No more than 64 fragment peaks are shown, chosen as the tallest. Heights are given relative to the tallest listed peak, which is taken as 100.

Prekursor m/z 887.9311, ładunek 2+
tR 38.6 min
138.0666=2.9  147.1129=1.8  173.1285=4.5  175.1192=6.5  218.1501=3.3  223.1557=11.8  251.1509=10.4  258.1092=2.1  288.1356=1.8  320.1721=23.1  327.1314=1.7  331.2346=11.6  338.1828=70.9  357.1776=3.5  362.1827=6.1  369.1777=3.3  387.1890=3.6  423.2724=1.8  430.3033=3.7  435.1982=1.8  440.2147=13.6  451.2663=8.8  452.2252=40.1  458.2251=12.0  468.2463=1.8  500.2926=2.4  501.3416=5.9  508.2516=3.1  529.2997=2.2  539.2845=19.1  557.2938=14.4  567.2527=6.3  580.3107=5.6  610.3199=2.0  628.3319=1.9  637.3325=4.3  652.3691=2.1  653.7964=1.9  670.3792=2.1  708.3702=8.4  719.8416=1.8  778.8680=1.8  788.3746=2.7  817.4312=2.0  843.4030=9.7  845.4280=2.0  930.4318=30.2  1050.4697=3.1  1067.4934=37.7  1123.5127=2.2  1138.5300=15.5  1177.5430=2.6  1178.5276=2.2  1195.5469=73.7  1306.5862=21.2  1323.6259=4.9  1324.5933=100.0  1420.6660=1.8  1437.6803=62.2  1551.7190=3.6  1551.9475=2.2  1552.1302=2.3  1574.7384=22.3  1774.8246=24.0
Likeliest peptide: SLHIEGAHSYIDYNR
Reliability: 0.99
PTMs: none
Share of listed intensity explained: 78%
Bond coverage: 11 of 14
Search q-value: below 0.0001
Protein match: Aspartyl/glutamyl-tRNA(Asn/Gln) amidotransferase subunit B (gatB, A0A0B7GYJ2)
Measured neutral mass: 1773.848 Da
Stretches of unproven order: S1-L2, Y10-I11, Y13-N14
Assigned peaks:
| m/z | ion |
|---|---|
| 173.1285 | a2 |
| 175.1192 | y1 |
| 223.1557 | int LH-CO |
| 251.1509 | int LH |
| 258.1092 | int EGA |
| 320.1721 | b3-H2O |
| 338.1828 | b3 |
| 423.2724 | a4 |
| 435.1982 | y3-NH3 |
| 451.2663 | b4 |
| 452.2252 | y3 |
| 567.2527 | y4 |
| 580.3107 | b5 |
| 637.3325 | b6 |
| 653.7964 | y11-H2O++ |
| 708.3702 | b7 |
| 778.8680 | y13-H2O++ |
| 817.4312 | a8 |
| 843.4030 | y6 |
| 845.4280 | b8 |
| 930.4318 | y7 |
| 1050.4697 | y8-NH3 |
| 1067.4934 | y8 |
| 1138.5300 | y9 |
| 1177.5430 | y10-H2O |
| 1178.5276 | y10-NH3 |
| 1195.5469 | y10 |
| 1306.5862 | y11-H2O |
| 1323.6259 | b12 |
| 1324.5933 | y11 |
| 1437.6803 | y12 |
| 1574.7384 | y13 |

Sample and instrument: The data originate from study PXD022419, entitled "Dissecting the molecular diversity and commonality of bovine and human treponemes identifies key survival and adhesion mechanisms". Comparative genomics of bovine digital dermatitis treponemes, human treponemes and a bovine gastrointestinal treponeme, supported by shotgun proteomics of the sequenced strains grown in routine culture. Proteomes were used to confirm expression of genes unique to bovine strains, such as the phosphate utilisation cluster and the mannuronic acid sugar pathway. The sample: organism: Treponema phagedenis; material: cell pellet. The proteins were cleaved with trypsin. Data acquired on Q Exactive.